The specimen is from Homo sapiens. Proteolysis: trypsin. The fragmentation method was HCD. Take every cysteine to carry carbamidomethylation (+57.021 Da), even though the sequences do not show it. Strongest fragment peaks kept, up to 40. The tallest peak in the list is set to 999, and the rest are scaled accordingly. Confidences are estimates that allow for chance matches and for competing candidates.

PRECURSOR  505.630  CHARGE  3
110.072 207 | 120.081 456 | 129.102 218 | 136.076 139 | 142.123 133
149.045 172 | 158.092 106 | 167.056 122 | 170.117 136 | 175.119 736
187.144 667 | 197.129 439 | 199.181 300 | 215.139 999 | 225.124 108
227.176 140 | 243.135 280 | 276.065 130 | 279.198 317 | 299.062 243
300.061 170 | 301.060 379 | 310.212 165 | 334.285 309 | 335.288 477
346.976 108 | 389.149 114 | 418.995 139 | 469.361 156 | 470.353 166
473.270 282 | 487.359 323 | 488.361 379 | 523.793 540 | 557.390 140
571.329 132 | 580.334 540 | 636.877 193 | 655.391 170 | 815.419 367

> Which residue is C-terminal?
Arginine, i.e. R.

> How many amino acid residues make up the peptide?
Length: 12 residues.

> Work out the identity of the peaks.
175.119 y(1), 557.390 y(4), 279.198 y(4)++, 473.270 y(7)++, 523.793 y(8)++, 580.334 y(9)++, 636.877 y(10)++, 243.135 b(2), 158.092 y(1)-NH3, 655.391 y(5)-NH3, 815.419 y(6)-NH3, 571.329 y(9)-H2O++, 225.124 b(2)-H2O, 215.139 a(2), 199.181 int. LI-CO, 227.176 int. LI, 276.065 int. CD, 389.149 int. LCD

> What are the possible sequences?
{"ELILTLCDLIRR": 0.99}

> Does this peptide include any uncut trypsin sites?
1 skipped, after R11.

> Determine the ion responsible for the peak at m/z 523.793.
The ion at m/z 523.793 is y(8)++, corresponding to the last 8 residues (TLCDLIRR), charge 2+.

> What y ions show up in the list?
y1, y4, y7, y8, y9 and y10.

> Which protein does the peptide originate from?
Enoyl-[acyl-carrier-protein] reductase, mitochondrial (MECR, Q9BV79), residues 326 to 337.